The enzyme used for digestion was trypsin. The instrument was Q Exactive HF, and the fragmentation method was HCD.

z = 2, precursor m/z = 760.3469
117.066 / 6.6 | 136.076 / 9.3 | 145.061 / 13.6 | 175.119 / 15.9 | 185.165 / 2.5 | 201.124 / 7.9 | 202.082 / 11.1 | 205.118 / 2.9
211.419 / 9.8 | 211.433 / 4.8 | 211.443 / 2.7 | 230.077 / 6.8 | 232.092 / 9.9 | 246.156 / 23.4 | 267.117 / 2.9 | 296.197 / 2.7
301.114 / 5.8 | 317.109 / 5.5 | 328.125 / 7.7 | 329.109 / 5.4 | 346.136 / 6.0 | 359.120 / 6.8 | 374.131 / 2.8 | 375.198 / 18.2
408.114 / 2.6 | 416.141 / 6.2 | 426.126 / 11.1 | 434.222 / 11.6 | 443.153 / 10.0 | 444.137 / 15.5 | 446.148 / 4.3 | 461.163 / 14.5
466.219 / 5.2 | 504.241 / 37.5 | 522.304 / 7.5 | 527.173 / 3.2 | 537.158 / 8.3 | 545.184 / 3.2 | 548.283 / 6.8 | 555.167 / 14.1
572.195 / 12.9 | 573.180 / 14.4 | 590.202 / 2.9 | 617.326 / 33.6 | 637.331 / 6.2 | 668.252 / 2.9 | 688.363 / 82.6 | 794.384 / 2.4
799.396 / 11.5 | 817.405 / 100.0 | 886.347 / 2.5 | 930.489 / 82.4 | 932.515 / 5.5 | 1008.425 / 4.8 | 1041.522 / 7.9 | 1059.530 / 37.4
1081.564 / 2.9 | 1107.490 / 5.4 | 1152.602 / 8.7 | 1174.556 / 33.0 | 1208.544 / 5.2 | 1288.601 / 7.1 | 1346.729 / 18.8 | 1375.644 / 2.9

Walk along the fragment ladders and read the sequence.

The 2+ precursor at m/z 760.3469 corresponds to a neutral mass of 1518.679 Da.

The y ions, taken from the C-terminus, build up from water plus a proton (19.018):
y1 175.119: +156.101 = R
y2 246.156: +71.037 = A
y3 375.198: +129.042 = E
y4 504.241: +129.043 = E
y5 617.326: +113.085 = L/I
y6 688.363: +71.037 = A
y7 817.405: +129.042 = E
y8 930.489: +113.084 = L/I
y9 1059.530: +129.041 = E
y10 1174.556: +115.026 = D
y11 1288.601: +114.045 = N
y12 1375.644: +87.043 = S
From: last y ion; to: whole peptide (MH+); difference: 144.04 = a gap that could be G + S

b ions: N-terminus first, starting mass one proton (1.007):
b2 145.061: +144.054 = a gap that could be G + S
b3 232.092: +87.031 = S
b4 346.136: +114.044 = N
b5 461.163: +115.027 = D
b6 590.202: +129.039 = E

Combined: <144.054>SNDELEALEEAR. These steps give only the mass of each gap. Each L may be isoleucine.

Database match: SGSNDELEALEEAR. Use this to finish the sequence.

SG accounts for the 144.054 gap (calc. 144.053).
Whole peptide: calculated 1518.680 Da, measured 1518.679.

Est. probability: 0.99
Annotation: {"817.405": "y7", "688.363": "y6", "930.489": "y8", "504.241": "y4", "1059.530": "y9", "617.326": "y5", "1174.556": "y10", "246.156": "y2", "375.198": "y3", "175.119": "y1", "444.137": "b5-NH3", "461.163": "b5", "573.180": "b6-NH3", "145.061": "b2", "572.195": "b6-H2O", "799.396": "y7-H2O", "202.082": "int(SN)", "443.153": "b5-H2O", "232.092": "b3", "1041.522": "y9-H2O", "328.125": "b4-H2O", "1288.601": "y11", "230.077": "int(ND)", "359.120": "int(NDE)", "117.066": "a2", "346.136": "b4", "317.109": "int(SND)", "329.109": "b4-NH3", "446.148": "int(SNDE)", "1375.644": "y12", "590.202": "b6", "374.131": "int(GSND)", "886.347": "b9-NH3"}